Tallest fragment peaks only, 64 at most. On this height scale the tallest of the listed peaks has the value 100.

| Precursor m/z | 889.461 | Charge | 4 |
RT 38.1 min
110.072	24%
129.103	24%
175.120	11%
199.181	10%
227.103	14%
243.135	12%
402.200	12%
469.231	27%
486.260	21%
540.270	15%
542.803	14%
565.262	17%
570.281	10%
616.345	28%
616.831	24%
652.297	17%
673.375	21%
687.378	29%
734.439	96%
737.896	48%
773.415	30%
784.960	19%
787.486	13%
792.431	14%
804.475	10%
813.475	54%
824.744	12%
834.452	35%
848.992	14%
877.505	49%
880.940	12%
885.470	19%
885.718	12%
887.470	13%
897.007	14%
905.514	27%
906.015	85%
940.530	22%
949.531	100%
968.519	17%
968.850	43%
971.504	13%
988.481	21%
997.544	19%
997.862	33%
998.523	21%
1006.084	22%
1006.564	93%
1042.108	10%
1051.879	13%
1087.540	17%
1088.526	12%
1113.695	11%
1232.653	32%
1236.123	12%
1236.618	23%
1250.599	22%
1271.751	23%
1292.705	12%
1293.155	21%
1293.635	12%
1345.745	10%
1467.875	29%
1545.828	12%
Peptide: TGDKYSPFPEEINRHLTAVVTDLHFAPTATAR
Confidence in the match: highly likely
Share of listed intensity explained: 21%
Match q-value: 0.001
Observed mass: 3553.815 Da
Order not fixed by the main ion series: T1-K4, P7-D22, P27-A31
Peak annotations:
| m/z | ion |
|---|---|
| 968.850 | y(26)^3+ isotope |
| 834.452 | y(8) |
| 687.378 | y(7) |
| 616.345 | y(6) |
| 110.072 | imm. H |
| 1236.618 | b(22)^2+ isotope |
| 486.260 | y(9)^2+ |
| 652.297 | b(6) |
| 968.519 | y(26)^3+ |
| 565.262 | b(5) |
| 542.803 | y(10)^2+ |
| 971.504 | y(9) |
| 1051.879 | y(28)^3+ |
| 1236.123 | b(22)^2+ |
| 402.200 | b(4) |
| 175.120 | y(1) |
Likely co-fragmented peptide: LIAEVHEITPELEALSGGAGTPVGTGGIVTKLQAAR (4+, m/z 889.74): y(7) 787.486, b(7) 792.431, b(8) 905.514, b(9) 1006.564, b(11) 1232.653, y(13) 1271.751, b(12) 1345.745, y(15) 1467.875, b(14) 1545.828

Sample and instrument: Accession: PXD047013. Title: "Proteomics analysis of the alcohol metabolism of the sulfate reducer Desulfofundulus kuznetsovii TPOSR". The sample comes from Desulfofundulus sp. TPOSR. The sample: strain: TPOSR (DSM 110707); genome: GCF_011393055.1; material: cells; treatment: lactate (20 mM) as electron donor; time: mid-exponential phase. Protein cleavage by trypsin. Fragment spectra were generated by HCD and measured on Orbitrap Exploris 480.